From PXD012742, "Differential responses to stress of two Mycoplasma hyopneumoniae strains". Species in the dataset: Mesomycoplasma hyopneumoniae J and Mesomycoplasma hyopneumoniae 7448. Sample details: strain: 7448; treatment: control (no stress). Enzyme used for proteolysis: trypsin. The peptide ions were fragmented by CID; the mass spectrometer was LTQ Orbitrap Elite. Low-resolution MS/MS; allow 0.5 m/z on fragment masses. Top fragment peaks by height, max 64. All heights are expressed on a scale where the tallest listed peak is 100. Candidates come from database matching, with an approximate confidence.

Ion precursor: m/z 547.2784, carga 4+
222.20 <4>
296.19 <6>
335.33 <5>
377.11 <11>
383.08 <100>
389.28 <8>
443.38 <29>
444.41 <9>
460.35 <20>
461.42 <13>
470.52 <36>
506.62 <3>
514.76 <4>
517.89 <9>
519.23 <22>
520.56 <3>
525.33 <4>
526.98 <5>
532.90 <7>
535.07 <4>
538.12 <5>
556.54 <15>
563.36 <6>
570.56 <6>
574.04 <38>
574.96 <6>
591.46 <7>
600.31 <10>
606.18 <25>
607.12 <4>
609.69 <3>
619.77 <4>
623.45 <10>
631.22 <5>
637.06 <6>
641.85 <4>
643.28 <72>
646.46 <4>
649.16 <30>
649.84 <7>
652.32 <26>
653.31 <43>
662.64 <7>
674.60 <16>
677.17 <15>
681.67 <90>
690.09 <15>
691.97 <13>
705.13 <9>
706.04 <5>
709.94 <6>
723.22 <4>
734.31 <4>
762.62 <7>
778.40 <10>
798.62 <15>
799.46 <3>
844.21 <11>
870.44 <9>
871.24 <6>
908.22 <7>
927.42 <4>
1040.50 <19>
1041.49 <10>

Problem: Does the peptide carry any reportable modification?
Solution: None.

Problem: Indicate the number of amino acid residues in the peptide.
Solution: 18 residues in total.

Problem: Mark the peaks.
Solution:
296.19: y5++
383.08: y10+++
389.28: y3
460.35: y4
470.52: y12+++
525.33: y9++
574.04: y10++
591.46: y5
606.18: y15+++
649.16: y16+++
677.17: b11++
691.97: y17+++
705.13: y12++
734.31: b12++
762.62: y13++
778.40: b6
798.62: b13++
844.21: y14++
1040.50: b8
1041.49: b8 isotope

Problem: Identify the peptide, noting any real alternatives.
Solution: IKEEYDFDPKSDKMALTR (99%)

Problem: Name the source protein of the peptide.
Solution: Chaperone protein DnaK (dnaK, Q4AAR4, Mesomycoplasma hyopneumoniae), residues 216 to 233.

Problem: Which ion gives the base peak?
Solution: That's y10+++ at m/z 383.08, in other words the last 10 residues (PKSDKMALTR), charge 3+.

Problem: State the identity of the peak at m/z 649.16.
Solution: m/z: 649.16 | Ion: y16+++ | Description: the last 16 residues (EEYDFDPKSDKMALTR), charge 3+

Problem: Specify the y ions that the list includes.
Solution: y3, y4, y5, y9, y10, y12, y13, y14, y15, y16 and y17.